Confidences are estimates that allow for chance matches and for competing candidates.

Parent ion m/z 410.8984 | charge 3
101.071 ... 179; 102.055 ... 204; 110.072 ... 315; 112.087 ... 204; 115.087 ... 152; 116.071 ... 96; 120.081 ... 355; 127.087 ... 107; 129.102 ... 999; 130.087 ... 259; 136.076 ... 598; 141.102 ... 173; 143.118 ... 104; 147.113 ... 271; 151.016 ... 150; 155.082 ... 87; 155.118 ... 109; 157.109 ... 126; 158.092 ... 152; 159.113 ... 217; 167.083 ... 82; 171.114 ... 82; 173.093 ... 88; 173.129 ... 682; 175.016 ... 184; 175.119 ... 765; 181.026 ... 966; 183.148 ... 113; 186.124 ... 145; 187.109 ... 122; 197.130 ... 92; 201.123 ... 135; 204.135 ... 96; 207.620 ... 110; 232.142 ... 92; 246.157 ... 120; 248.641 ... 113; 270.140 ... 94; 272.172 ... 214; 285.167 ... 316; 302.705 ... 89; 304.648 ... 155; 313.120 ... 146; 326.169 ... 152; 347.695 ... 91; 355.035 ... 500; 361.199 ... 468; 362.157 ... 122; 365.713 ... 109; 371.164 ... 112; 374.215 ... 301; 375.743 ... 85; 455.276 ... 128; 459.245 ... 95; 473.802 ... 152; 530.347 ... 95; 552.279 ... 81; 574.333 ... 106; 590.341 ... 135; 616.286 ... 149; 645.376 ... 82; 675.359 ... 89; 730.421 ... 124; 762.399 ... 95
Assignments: 101.07 (immonium Q) | 102.06 (immonium E) | 112.09 (immonium R-NH3) | 157.11 (y1-H2O) | 158.09 (y1-NH3) | 175.12 (y1) | 246.16 (y2) | 374.22 (y3) | 574.33 (y5) | 645.38 (y6)
First choice: KSQLEASIQAR (confidence 90%)
Chemical formula: C51H91N17O18
Precursor mass error: +0.5 ppm
Bonds covered: 5 of 10
Precursor neutral mass: 1229.673 Da
Residues whose order the peaks leave open: K1-E5, S7-I8

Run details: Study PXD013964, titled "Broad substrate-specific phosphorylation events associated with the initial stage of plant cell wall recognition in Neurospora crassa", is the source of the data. This one is from Neurospora crassa. Sample conditions: strain: FGSC 2489; genotype: wild type; medium: Vogel's salts, pre-grown on 2% sucrose; treatment: D-glucose; dose: 2 mM; time: 2 minute; extract: IMAC phosphopeptide enrichment. Enzyme: trypsin. Instrument | Q Exactive.